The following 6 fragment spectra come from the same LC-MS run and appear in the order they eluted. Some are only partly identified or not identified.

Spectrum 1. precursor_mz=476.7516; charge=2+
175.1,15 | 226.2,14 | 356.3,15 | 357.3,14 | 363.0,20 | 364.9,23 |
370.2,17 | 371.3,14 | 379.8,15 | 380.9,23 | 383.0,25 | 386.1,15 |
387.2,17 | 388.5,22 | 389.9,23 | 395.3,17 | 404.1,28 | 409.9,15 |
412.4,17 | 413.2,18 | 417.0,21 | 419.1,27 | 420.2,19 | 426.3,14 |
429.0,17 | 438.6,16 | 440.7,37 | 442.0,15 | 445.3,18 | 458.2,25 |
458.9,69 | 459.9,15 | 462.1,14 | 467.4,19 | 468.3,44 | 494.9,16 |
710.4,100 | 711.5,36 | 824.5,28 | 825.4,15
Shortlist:
1) KNPTEAHR | 45%
2) anything else | 55%
Assignments:
  175.1 y1+
  383.0 y3+
  710.4 y6+
  711.5 y6+ iso1
  824.5 y7+
  825.4 y7+ iso1

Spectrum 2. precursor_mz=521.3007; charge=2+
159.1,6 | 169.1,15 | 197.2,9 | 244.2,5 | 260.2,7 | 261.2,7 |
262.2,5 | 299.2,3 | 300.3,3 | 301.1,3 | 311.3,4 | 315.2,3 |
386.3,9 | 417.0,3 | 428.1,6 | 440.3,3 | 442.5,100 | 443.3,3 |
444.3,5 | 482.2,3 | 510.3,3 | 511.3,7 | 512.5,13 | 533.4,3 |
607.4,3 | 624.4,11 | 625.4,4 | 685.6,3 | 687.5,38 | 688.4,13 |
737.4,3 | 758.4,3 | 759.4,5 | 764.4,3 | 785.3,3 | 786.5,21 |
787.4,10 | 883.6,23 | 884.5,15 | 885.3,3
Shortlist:
1) GTPVNEALIK | 85%
2) anything else | 15%
Elemental formula: C46H80N12O15
Calculated monoisotopic mass: 1040.5866 Da
Share of listed intensity explained: 65%
Assignments:
  159.1 b2+
  260.2 y2+
  442.5 y8++
  444.3 y4+
  512.5 prec-H2O++
  687.5 y6+
  688.4 y6+ iso1
  764.4 b8-H2O+
  786.5 y7+
  787.4 y7+ iso1
  883.6 y8+
  884.5 y8+ iso1

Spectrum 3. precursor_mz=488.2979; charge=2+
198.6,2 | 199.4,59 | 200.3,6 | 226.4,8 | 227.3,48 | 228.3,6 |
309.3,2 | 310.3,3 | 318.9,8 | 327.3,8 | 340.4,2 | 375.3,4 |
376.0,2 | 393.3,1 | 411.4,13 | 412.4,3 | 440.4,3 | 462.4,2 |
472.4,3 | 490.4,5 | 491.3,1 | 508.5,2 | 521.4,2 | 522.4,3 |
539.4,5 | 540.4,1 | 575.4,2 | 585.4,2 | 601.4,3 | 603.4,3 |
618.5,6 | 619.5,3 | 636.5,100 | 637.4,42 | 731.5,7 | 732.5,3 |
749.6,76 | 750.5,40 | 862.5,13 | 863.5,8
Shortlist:
1) IIIPQTYK | 95%
Elemental formula: C47H78N10O12
Calculated monoisotopic mass: 974.5801 Da
Share of listed intensity explained: 87%
Assignments:
  199.4 a2+
  227.3 b2+
  310.3 y2+
  318.9 y5++
  340.4 b3+
  375.3 y6++
  411.4 y3+
  412.4 y3+ iso1
  521.4 y4-H2O+
  522.4 y4-NH3+
  539.4 y4+
  540.4 y4+ iso1
  618.5 y5-H2O+
  636.5 y5+
  637.4 y5+ iso1
  731.5 y6-H2O+
  749.6 y6+
  750.5 y6+ iso1
  862.5 y7+
  863.5 y7+ iso1

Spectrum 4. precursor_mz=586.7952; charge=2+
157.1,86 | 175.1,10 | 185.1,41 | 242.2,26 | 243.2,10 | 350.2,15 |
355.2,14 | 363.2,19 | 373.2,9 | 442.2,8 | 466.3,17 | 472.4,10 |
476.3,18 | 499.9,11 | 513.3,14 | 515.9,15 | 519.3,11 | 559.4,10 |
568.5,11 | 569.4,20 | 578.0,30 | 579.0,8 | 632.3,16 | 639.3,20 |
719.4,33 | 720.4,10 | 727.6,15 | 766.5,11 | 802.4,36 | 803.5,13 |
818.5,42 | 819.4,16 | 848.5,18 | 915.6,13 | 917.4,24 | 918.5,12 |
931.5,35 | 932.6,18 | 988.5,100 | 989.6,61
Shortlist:
1) AIADYYLTDK | 98%
Elemental formula: C54H81N11O18
Calculated monoisotopic mass: 1171.5761 Da
Share of listed intensity explained: 51%
Assignments:
  157.1 a2+
  185.1 b2+
  363.2 y3+
  476.3 y4+
  578.0 prec-H2O++
  639.3 y5+
  802.4 y6+
  803.5 y6+ iso1
  917.4 y7+
  918.5 y7+ iso1
  988.5 y8+
  989.6 y8+ iso1

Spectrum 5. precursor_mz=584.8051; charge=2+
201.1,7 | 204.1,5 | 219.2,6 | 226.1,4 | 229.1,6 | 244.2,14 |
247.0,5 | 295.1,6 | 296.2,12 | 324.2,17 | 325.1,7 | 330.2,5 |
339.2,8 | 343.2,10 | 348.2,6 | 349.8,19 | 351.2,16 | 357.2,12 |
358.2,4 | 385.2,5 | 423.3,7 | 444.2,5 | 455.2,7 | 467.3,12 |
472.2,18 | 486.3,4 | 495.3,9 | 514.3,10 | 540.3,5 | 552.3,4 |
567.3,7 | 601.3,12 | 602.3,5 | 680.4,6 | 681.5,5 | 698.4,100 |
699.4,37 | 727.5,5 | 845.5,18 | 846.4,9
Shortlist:
1) (pyro)-QLVFPSYFGK | 95%
Elemental formula: C59H81N11O14
Calculated monoisotopic mass: 1167.5964 Da
Share of listed intensity explained: 60%
Assignments:
  204.1 y2+
  296.2 a3+
  324.2 b3+
  349.8 y6++
  351.2 y3+
  423.3 y7++
  514.3 y4+
  540.3 a5+
  601.3 y5+
  602.3 y5+ iso1
  680.4 y6-H2O+
  698.4 y6+
  699.4 y6+ iso1
  845.5 y7+
  846.4 y7+ iso1

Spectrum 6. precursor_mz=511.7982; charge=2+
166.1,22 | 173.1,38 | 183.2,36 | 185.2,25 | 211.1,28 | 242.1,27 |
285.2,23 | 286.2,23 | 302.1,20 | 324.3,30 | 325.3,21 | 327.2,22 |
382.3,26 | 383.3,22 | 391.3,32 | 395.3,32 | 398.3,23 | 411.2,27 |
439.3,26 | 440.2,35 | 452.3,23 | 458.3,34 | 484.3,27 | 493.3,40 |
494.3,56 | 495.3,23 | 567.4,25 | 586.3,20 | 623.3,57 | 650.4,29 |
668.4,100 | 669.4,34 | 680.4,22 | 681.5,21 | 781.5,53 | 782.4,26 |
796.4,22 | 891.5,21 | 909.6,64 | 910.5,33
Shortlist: no confident match

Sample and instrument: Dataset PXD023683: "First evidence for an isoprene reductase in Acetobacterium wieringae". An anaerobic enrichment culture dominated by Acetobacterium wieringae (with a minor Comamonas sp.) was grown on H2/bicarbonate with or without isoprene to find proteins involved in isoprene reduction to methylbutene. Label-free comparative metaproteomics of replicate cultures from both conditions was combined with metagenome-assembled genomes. Conditions of this sample: organism: enrichment culture (Acetobacterium wieringae and Comamonas sp.); material: cells; medium: H2/bicarbonate minimal medium; treatment: isoprene; time: 10 days. Cleavage enzyme: trypsin. Which instrument and fragmentation? Orbitrap Fusion Lumos and HCD. Fragments were measured at unit resolution, so match them within 0.5 m/z.